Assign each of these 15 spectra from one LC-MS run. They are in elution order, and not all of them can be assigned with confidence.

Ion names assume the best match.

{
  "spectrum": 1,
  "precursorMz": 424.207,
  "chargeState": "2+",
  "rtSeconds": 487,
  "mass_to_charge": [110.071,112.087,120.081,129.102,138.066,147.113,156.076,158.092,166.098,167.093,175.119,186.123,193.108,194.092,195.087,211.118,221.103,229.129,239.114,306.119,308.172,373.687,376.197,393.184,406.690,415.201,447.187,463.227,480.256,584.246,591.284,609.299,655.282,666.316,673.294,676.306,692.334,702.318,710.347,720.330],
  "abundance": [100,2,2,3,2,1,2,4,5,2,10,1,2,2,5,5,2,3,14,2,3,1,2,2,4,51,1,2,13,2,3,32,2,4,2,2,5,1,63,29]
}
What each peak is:
175.119	y1
480.256	y4
609.299	y5
710.347	y6
239.114	b2
673.294	b6
158.092	y1-NH3
229.129	y2-NH3
376.197	y3-NH3
463.227	y4-NH3
591.284	y5-H2O
692.334	y6-H2O
221.103	b2-H2O
584.246	b5-H2O
655.282	b6-H2O
211.118	a2
415.201	parent-H2O++
110.071	Imm-H
112.087	Imm-R-NH3
120.081	Imm-F
Suggested sequence: HTESFAR, 99%
Matched intensity: 81% | Bonds covered: 4 of 6 | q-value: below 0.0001 | Source protein: Twitching motility protein (Amuc_0165, B2ULW5) | Species: Akkermansia muciniphila | Residues the ladder does not order: S4-A6

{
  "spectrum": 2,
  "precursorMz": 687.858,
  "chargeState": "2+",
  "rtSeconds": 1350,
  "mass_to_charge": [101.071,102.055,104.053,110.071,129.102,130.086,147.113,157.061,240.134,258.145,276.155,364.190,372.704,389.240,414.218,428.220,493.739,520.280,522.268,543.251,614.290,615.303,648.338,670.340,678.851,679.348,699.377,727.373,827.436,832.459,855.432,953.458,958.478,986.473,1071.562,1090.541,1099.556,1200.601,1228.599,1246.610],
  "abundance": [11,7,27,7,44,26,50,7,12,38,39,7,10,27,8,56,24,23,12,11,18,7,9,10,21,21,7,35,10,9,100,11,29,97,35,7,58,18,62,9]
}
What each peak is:
147.113	y1
276.155	y2
389.240	y3
520.280	y4
648.338	y5
832.459	y7
1090.541	y9
543.251	b5
614.290	b6
727.373	b7
364.190	b7++
855.432	b8
428.220	b8++
986.473	b9
493.739	b9++
1099.556	b10
1228.599	b11
129.102	y1-H2O
130.086	y1-NH3
258.145	y2-H2O
372.704	y6-NH3++
101.071	a2
699.377	a7
827.436	a8
958.478	a9
1071.562	a10
1200.601	a11
678.851	parent-H2O++
679.348	parent-NH3++
102.055	Imm-E
104.053	Imm-M
Suggested sequence: AGREEALQMLEK, 99%
Matched intensity: 92% | Bonds covered: 8 of 11 | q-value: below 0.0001 | Source protein: Thioredoxin domain (Amuc_1841, B2UN47) | Species: Akkermansia muciniphila | Residues the ladder does not order: A1-R3

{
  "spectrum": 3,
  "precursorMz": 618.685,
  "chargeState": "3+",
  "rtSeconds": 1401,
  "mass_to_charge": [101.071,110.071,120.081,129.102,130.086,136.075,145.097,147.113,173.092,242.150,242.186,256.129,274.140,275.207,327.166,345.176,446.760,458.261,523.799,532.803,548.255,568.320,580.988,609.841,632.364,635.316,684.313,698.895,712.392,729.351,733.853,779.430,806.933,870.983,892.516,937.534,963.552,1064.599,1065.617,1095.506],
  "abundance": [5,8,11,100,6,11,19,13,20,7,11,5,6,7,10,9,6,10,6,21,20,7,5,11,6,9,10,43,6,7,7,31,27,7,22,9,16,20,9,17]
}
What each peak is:
147.113	y1
275.207	y2
937.534	y8
698.895	y12++
806.933	y14++
870.983	y15++
580.988	y15+++
242.186	b2
458.261	b4
129.102	y1-H2O
130.086	y1-NH3
327.166	KTD-H2O internal
345.176	KTD internal
120.081	Imm-F
136.075	Imm-Y
Suggested sequence: LKTDPSFKDSLAYLKK, 90%
Matched intensity: 48% | Bonds covered: 6 of 15 | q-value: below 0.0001 | Source protein: Squalene-hopene cyclase-like protein (Amuc_1987, B2UNT2) | Species: Akkermansia muciniphila | Residues the ladder does not order: T3-D4, P5-K8, D9-L14

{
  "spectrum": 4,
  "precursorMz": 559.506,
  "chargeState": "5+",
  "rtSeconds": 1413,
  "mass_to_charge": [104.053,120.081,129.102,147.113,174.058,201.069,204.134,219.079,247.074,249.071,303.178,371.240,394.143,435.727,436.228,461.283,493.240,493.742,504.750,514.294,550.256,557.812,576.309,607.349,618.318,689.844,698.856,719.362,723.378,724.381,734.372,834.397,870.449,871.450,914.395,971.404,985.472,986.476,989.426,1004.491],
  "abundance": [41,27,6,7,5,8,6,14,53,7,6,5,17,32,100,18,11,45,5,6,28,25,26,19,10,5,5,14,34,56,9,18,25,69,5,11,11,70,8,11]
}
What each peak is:
371.240	y3
514.294	y10++
557.812	y11++
607.349	y12++
129.102	b2++
303.178	b8+++
698.856	b13++
734.372	b14++
618.318	b11-NH3++
689.844	b13-H2O++
Suggested sequence: KKPVEEVPETDGSAIVSGTEAAVKPVR, 90%
Matched intensity: 11% | Bonds covered: 8 of 26 | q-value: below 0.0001 | Source protein: Transcription termination factor Rho (rho, B2UQ10) | Species: Akkermansia muciniphila | Residues the ladder does not order: P3-P8, E9-S13, G18-K24, P25-R27
Likely co-fragmented peptide: MDFFDRTGK [z=2] - y1 147.113, y2 204.134, b2 247.074, b3 394.143, y4 461.283, y5 576.309, y6 723.378, y7 870.449, y8 985.472

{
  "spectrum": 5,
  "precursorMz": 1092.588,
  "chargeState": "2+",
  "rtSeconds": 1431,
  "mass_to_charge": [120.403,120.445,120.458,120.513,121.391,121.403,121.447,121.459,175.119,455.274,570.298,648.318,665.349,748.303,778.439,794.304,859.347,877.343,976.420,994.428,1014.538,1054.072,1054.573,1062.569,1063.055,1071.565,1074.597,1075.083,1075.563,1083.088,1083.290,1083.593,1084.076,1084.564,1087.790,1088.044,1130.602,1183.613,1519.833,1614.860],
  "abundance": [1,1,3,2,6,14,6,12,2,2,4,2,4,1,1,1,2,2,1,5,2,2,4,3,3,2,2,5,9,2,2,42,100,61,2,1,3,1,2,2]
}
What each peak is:
175.119	y1
665.349	y6
778.439	y7
1054.573	y9
1183.613	y10
1614.860	y14
455.274	b4
570.298	b5
1130.602	b10
1519.833	b13
648.318	y6-NH3
1083.593	parent-H2O++
1084.076	parent-NH3++
Suggested sequence: QAVRDVFGKEYLLPAHQGR, 90%
Matched intensity: 52% | Bonds covered: 7 of 18 | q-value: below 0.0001 | Source protein: Tryptophanase (Amuc_1995, B2UP35) | Species: Akkermansia muciniphila | Residues the ladder does not order: Q1-R4, V6-K9, Y11-L12, P14-G18

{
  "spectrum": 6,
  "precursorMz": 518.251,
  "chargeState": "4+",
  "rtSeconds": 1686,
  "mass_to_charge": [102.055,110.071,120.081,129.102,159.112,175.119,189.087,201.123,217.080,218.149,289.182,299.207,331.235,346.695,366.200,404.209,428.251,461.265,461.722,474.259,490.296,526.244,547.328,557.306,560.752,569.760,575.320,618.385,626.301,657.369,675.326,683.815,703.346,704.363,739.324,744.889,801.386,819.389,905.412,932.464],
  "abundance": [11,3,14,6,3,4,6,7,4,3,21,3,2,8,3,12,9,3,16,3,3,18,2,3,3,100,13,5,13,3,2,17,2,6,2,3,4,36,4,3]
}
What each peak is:
175.119	y1
289.182	y4++
346.695	y5++
404.209	y6++
461.722	y7++
526.244	y8++
569.760	y9++
626.301	y10++
683.815	y11++
299.207	b3
428.251	b4
575.320	b5
704.363	b6
819.389	b7
932.464	b8
461.265	y3-NH3
905.412	y7-NH3
560.752	y9-H2O++
739.324	y12-H2O++
557.306	b5-H2O
547.328	a5
189.087	SE-CO internal
201.123	IS internal
217.080	SE internal
102.055	Imm-E
120.081	Imm-F
Suggested sequence: KGIEFEDISEDDDVRFR, 99%
Matched intensity: 88% | Bonds covered: 12 of 16 | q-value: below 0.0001 | Source protein: threonine ammonia-lyase (Amuc_0585, B2UPE5) | Species: Akkermansia muciniphila | Residues the ladder does not order: K1-I3, V14-F16

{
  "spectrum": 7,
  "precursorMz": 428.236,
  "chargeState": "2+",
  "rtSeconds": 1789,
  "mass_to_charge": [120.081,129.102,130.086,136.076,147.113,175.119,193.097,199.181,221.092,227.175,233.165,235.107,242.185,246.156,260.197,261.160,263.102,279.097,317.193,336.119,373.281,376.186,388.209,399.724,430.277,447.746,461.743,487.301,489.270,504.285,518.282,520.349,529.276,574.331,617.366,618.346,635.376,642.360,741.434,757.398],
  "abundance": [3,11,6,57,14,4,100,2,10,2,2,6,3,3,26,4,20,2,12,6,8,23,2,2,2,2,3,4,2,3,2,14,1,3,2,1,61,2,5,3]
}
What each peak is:
147.113	y1
260.197	y2
373.281	y3
520.349	y4
635.376	y5
399.724	y6++
221.092	b2
336.119	b3
129.102	y1-H2O
130.086	y1-NH3
242.185	y2-H2O
617.366	y5-H2O
618.346	y5-NH3
193.097	a2
199.181	IL-CO internal
227.175	IL internal
233.165	FI-CO internal
235.107	DF-CO internal
261.160	FI internal
263.102	DF internal
279.097	YD internal
376.186	DFI internal
489.270	DFIL internal
120.081	Imm-F
136.076	Imm-Y
Suggested sequence: GYDFILK, 99%
Matched intensity: 88% | Bonds covered: 6 of 6 | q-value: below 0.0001 | Source protein: Cycloartenol synthase-like protein (Amuc_0525, B2UNZ3) | Species: Akkermansia muciniphila | Residues the ladder does not order: none

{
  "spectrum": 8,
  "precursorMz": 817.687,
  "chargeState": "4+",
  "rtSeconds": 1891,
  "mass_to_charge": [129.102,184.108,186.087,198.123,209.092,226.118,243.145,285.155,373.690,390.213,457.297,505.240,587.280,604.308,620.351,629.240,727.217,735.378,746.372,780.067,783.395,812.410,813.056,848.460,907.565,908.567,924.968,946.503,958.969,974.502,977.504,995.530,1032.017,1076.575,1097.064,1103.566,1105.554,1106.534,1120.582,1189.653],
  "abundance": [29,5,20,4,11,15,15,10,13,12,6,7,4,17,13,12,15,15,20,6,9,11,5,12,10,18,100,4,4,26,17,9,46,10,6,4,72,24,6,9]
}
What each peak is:
620.351	y5
735.378	y6
848.460	y7
977.504	y8
1076.575	y9
1189.653	y10
186.087	b2
285.155	b3
129.102	y1-H2O
Suggested sequence: ANVFSKPDFQKEAQKNFVLVELDYPRGK, 90%
Matched intensity: 21% | Bonds covered: 8 of 27 | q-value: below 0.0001 | Source protein: Thioredoxin domain (Amuc_0147, B2ULU7) | Species: Akkermansia muciniphila | Residues the ladder does not order: A1-N2, F4-V18, Y24-K28
Likely co-fragmented peptide: NKFDVPATVLTIEYDPNRTCR [z=3] - b2 243.145, b3 390.213, b4 505.240, b5 604.308, y6 746.372

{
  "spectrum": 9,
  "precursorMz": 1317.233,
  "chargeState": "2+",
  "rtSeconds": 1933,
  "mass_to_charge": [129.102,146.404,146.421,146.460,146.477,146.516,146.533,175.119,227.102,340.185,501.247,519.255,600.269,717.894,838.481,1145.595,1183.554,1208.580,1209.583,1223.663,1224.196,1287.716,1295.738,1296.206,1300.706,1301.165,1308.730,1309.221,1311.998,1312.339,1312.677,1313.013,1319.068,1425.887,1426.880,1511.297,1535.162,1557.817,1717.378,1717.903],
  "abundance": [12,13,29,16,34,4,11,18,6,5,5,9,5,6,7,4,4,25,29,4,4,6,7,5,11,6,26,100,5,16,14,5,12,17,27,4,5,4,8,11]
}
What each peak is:
175.119	y1
1425.887	y12
1208.580	b10
838.481	b14++
1308.730	parent-NH3++
1209.583	b10 M+1
1426.880	y12 M+1
Suggested sequence: KGFNNTRFQDKILIVNLSQLER, 60%; or something unlisted, 40%

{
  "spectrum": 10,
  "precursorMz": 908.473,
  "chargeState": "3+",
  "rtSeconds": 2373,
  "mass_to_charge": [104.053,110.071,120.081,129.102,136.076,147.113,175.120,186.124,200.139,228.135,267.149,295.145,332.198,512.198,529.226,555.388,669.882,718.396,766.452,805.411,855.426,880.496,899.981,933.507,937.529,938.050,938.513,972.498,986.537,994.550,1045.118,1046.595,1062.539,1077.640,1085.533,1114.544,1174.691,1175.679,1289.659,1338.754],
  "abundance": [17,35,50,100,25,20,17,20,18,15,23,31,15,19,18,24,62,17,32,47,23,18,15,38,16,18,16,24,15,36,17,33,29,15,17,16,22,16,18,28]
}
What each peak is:
147.113	y1
555.388	y5
1077.640	y10
186.124	b2
1062.539	b9
129.102	y1-H2O
1289.659	y23-NH3++
104.053	Imm-M
110.071	Imm-H
120.081	Imm-F
Suggested sequence: KGSVLFWDEPEMNLNASHLPVLVK, 90%
Matched intensity: 32% | Bonds covered: 5 of 23 | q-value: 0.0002 | Source protein: Putative ATP-binding protein (Amuc_0350, B2UMY3) | Species: Akkermansia muciniphila | Residues the ladder does not order: K1-G2, S3-E9, P10-L14, N15-L19, P20-V23

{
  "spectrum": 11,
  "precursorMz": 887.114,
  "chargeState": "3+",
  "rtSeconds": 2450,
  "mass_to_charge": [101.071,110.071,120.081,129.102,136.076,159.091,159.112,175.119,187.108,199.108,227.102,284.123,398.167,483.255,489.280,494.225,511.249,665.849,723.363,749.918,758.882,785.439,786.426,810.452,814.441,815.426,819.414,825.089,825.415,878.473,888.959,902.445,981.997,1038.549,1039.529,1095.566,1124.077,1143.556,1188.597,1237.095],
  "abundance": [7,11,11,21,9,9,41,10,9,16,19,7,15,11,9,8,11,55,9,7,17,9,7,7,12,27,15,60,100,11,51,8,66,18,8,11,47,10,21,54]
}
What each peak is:
175.119	y1
489.280	y5
814.441	y8
665.849	y13++
723.363	y14++
758.882	y15++
815.426	y16++
888.959	y17++
981.997	y18++
1038.549	y19++
1095.566	y20++
1124.077	y21++
1188.597	y22++
825.089	y23+++
187.108	b2
159.112	a2
199.108	PE-CO internal
227.102	PE internal
284.123	PEG internal
398.167	PEGN internal
511.249	PEGNL internal
120.081	Imm-F
159.091	Imm-W
Suggested sequence: SVPEGNLWFLADARTGMPVEGGSLR, 99%
Matched intensity: 64% | Bonds covered: 14 of 24 | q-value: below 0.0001 | Source protein: Alpha-2-macroglobulin domain protein (Amuc_1565, B2ULJ9) | Species: Akkermansia muciniphila | Residues the ladder does not order: S1-V2, A13-M17, P18-E20, G21-L24

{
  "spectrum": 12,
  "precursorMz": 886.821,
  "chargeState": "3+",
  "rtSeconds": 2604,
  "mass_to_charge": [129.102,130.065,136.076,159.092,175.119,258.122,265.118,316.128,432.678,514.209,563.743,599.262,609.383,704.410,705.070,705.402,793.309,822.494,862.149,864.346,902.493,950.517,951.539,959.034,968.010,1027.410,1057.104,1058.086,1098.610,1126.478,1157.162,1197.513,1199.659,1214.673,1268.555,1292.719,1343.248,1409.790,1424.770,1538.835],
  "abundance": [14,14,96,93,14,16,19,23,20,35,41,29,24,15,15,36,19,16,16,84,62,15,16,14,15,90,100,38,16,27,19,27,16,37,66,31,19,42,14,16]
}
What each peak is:
175.119	y1
902.493	y16++
968.010	y17++
Suggested sequence: NLGNVLLMPGLINAHTHVPMTFLR, 60%; or something unlisted, 40%
Likely co-fragmented peptide: RNDDEYAYVAAWEYTGVDSLPVLHKEPLTFENVHLAIR [z=5] - y5 609.383, b6 793.309, y7 822.494, b7 864.346, y8 951.539, b8 1027.410, y9 1098.610, b9 1126.478, b10 1197.513, y10 1199.659, b11 1268.555, y12 1409.790, y13 1538.835

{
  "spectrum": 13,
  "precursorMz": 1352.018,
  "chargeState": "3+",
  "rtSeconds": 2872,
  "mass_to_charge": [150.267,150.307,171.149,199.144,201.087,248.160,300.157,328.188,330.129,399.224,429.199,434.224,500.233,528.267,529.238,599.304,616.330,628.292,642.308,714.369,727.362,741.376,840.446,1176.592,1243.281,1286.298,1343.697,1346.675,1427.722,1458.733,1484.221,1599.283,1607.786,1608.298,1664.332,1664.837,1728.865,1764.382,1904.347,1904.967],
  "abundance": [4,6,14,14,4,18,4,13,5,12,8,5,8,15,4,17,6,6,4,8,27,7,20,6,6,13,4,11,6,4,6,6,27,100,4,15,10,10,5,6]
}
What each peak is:
248.160	y2
434.224	y4
1427.722	y12
714.369	y12++
1607.786	y29++
1664.332	y30++
199.144	b2
328.188	b3
399.224	b4
528.267	b5
599.304	b6
727.362	b7
840.446	b8
1176.592	y10-NH3
1599.283	y29-NH3++
171.149	a2
201.087	EA internal
300.157	VEA internal
330.129	EAE internal
429.199	VEAE internal
1664.837	y30++ M+1
Suggested sequence: VVEAEAQIPMAMAEAFRNGNLGVLDYARYQNVVADTK, 90%
Matched intensity: 53% | Bonds covered: 10 of 36 | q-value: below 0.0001 | Source protein: Flotillin-like protein FloA (floA, B2UQ16) | Species: Akkermansia muciniphila | Residues the ladder does not order: P9-D25, Y26-V33, A34-D35, T36-K37

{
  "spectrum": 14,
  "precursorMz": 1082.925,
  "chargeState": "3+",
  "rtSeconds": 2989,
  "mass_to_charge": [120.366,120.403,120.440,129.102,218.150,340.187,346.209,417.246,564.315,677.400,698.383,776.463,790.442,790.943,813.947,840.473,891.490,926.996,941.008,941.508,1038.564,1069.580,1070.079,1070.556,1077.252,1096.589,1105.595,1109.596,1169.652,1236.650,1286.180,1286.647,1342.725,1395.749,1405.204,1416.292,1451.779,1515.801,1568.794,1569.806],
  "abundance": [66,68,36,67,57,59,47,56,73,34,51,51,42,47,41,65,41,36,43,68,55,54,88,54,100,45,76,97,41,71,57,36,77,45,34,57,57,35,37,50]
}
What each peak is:
218.150	y2
346.209	y3
417.246	y4
564.315	y5
677.400	y6
776.463	y7
891.490	y8
1038.564	y9
1109.596	y10
1568.794	y14
1395.749	b13
698.383	b13++
790.442	b15++
941.008	b18++
1069.580	b20++
129.102	y1-H2O
1077.252	parent-NH3+++
790.943	b15++ M+1
941.508	b18++ M+1
1070.079	b20++ M+1
1569.806	y14 M+1
Suggested sequence: AANIDLDRKVLADLAVSDEKAFDVIFAQAK, 90%
Matched intensity: 54% | Bonds covered: 13 of 29 | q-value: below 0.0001 | Source protein: Large ribosomal subunit protein bL20 (rplT, B2ULJ1) | Species: Akkermansia muciniphila | Residues the ladder does not order: A1-D13, L14-A15, S17-D18, E19-K20, A29-K30

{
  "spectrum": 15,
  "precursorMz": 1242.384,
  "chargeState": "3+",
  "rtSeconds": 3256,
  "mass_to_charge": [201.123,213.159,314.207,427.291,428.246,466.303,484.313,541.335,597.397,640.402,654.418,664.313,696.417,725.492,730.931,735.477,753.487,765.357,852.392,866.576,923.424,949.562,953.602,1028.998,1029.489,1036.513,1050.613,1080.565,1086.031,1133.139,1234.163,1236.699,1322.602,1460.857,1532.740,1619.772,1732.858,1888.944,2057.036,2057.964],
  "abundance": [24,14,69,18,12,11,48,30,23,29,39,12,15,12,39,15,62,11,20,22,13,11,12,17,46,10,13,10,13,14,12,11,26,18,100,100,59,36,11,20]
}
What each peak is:
696.417	y6
949.562	y9
1050.613	y10
1460.857	y14
730.931	y14++
201.123	b2
1133.139	b21++
1236.699	parent-NH3+++
Suggested sequence: SLNEIKDKLLELGLSLGVQVDPSLLTGPVPQAKPR, 60%; or something unlisted, 40%
Likely co-fragmented peptide: IVITGIGVISPLGNDLASTWEAMK [z=2] - b2 213.159, b4 427.291, b5 484.313, b6 597.397, b7 654.418, y5 664.313, b8 753.487, y6 765.357, y7 852.392, b9 866.576, y8 923.424, b10 953.602, y9 1036.513, y12 1322.602, y14 1532.740, y15 1619.772, y16 1732.858, y18 1888.944

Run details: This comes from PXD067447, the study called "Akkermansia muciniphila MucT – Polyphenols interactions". The sample material stems from Akkermansia muciniphila ATCC BAA-835. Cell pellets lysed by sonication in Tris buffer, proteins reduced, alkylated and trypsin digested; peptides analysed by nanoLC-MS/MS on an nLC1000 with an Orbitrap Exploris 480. Conditions of this sample: strain: MucT (ATCC BAA-835); material: cells; medium: basal medium; treatment: vehicle control; time: 21 h. The digestion used trypsin. Instrument: Orbitrap Exploris 480, HCD.